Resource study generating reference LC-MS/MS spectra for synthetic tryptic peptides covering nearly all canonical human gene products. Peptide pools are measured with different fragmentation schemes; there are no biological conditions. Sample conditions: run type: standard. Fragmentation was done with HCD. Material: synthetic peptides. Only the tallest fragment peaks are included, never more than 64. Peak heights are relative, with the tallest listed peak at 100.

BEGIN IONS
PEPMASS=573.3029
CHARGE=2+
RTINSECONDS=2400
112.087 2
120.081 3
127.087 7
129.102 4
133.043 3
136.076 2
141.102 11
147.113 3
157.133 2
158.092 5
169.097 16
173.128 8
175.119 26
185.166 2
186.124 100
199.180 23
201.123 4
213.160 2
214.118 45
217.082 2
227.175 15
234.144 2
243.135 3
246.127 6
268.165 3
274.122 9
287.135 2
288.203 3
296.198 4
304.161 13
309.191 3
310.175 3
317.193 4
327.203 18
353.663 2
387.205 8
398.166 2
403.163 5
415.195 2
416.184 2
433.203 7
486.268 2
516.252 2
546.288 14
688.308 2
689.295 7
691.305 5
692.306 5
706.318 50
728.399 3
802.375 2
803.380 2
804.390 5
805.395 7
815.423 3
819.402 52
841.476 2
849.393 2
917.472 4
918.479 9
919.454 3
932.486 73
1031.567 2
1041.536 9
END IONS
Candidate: NVLLC[Carbamidomethyl]LEER
Match probability: 99%
PTMs: carbamidomethylation on C5
Observed mass: 1144.591 Da
Marked peaks:
  112.087 imm R-NH3
  133.043 imm C(cam)
  158.092 y1-NH3
  175.119 y1
  185.166 internal VL-CO
  186.124 a2
  199.180 internal LL-CO
  213.160 internal VL
  214.118 b2
  227.175 internal LL
  243.135 internal LE
  246.127 internal LC[Carbamidomethyl]-CO
  274.122 internal LC[Carbamidomethyl]
  287.135 y2-NH3
  304.161 y2
  309.191 b3-H2O
  310.175 b3-NH3
  327.203 b3
  353.663 y5 2+
  387.205 internal LLC[Carbamidomethyl]
  403.163 internal C[Carbamidomethyl]LE
  415.195 y3-H2O
  433.203 y3
  516.252 internal LC[Carbamidomethyl]LE
  546.288 y4
  688.308 y5-H2O
  689.295 y5-NH3
  706.318 y5
  802.375 y6-NH3
  819.402 y6
  932.486 y7